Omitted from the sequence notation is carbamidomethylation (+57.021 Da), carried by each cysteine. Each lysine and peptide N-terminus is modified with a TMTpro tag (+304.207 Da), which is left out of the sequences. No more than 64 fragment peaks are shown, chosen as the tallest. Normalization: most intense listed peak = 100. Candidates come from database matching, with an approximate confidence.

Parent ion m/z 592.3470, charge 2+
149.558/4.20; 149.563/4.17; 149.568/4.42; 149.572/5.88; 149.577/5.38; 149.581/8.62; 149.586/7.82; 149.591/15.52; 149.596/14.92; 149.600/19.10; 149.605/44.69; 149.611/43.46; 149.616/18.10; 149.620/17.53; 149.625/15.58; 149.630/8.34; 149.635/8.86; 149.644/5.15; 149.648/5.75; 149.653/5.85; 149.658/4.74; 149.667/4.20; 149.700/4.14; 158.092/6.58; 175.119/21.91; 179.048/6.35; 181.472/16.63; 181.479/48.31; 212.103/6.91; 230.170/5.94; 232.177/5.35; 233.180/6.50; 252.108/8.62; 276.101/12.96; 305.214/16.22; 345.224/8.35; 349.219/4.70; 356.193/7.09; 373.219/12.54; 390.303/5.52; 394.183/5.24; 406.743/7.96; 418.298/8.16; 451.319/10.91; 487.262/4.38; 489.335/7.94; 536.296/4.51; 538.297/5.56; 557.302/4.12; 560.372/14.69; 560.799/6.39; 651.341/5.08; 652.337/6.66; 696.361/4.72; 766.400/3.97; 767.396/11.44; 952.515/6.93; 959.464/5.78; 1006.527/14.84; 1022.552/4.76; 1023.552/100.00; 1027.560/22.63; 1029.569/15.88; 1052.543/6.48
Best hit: IAAHNPTR
Reliability: 90%
Alternative assignments: none
Elemental formula: C45[13C]7H87N15[15N]2O14 | Precursor error: +0.0 ppm | Cleavages seen: 6 of 7 | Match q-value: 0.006 | Protein: Protein tweety homolog 2 (Ttyh2, Q3TH73) | Organism: Mus musculus | Measured neutral mass: 1182.679 Da
Fragment annotation:
* 175.119 = y1
* 305.214 = whole tag
* 560.372 = b3
* 373.219 = y3
* 418.298 = b1
* 489.335 = b2
* 356.193 = y3-17
* 158.092 = y1-17
* 390.303 = a1
* 349.219 = b4(2+)
* 487.262 = y4
* 766.400 = y7

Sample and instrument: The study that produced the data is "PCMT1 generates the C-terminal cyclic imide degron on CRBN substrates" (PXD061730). Species listed for the study: Homo sapiens and Mus musculus. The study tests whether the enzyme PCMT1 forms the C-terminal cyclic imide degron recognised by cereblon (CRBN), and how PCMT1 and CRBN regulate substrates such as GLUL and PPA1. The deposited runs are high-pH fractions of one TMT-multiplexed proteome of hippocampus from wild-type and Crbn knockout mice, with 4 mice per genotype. Recorded for this sample: run type: fraction series; material: hippocampus; tmt channels: wild type and Crbn knockout mice (4 each); fraction: 10. Digestion was done with trypsin. Recorded with HCD fragmentation (instrument: Orbitrap Eclipse).